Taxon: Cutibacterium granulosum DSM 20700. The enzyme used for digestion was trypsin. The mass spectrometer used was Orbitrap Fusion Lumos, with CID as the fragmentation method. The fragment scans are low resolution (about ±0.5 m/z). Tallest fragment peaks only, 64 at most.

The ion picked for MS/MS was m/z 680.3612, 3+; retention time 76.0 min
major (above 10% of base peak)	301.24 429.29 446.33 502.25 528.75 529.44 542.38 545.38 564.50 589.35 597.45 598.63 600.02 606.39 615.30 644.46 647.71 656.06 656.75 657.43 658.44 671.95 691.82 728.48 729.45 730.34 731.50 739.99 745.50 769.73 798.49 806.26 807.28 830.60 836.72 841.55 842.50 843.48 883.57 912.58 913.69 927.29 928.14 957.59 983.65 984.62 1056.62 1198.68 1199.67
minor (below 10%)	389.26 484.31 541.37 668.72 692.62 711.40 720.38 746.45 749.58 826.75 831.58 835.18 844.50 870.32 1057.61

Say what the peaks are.
301.24 y(3)
429.29 y(4)
484.31 b(5)-H2O
502.25 b(5)
528.75 b(10)^2
542.38 y(5)
564.50 b(11)^2
600.02 b(12)^2
615.30 b(6)
656.75 b(13)^2
657.43 y(6)
658.44 y(6)+i
711.40 y(7)-NH3
728.48 y(7)
729.45 y(7)+i
749.58 b(15)^2
769.73 y(15)^2
806.26 b(16)^2
841.55 y(8)
842.50 y(8)+i
870.32 b(17)^2
912.58 y(9)
927.29 y(18)^2
957.59 b(9)
983.65 y(10)
984.62 y(10)+i
1056.62 b(10)
1057.61 b(10)+i
1198.68 b(12)
1199.67 b(12)+i

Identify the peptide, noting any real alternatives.
SVADELDLNVAALADLQGPK - almost certain, 99%

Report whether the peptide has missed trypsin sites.
The peptide contains none.

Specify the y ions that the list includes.
y3, y4, y5, y6, y7, y8, y9, y10, y15 and y18.

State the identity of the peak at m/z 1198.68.
mz=1198.68; ion=b(12); description=the first 12 residues (SVADELDLNVAA), charge 1+

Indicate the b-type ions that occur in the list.
b5, b6, b9, b10, b11, b12, b13, b15, b16 and b17.